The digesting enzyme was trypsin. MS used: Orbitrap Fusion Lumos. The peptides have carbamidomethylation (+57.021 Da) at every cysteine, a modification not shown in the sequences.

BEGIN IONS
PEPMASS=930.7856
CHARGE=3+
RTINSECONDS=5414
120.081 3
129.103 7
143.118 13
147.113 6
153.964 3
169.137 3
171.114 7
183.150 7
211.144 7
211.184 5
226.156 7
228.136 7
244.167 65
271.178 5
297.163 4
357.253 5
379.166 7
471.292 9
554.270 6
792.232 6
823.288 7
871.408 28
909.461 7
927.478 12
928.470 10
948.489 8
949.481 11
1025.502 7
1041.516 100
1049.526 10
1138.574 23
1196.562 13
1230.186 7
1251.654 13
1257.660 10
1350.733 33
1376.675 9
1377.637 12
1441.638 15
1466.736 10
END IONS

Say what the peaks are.
* 1041.516 = b10+
* 244.167 = y2+
* 1350.733 = b13+
* 871.408 = b16++
* 1138.574 = b11+
* 1251.654 = b12+
* 143.118 = a2+
* 1196.562 = y10+
* 927.478 = b9+
* 1049.526 = y9+
* 471.292 = y4+
* 948.489 = y8+
* 183.150 = int. PL-CO
* 211.144 = int. PL
* 909.461 = b9-H2O+
* 171.114 = b2+
* 226.156 = y2-H2O+
* 129.103 = y1-H2O+
* 228.136 = b3+
* 147.113 = y1+
* 357.253 = y3+
* 120.081 = imm. F

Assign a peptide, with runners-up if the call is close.
GIGASLQHYNPLVDEM[Oxidation]TSNEFNIPK - confident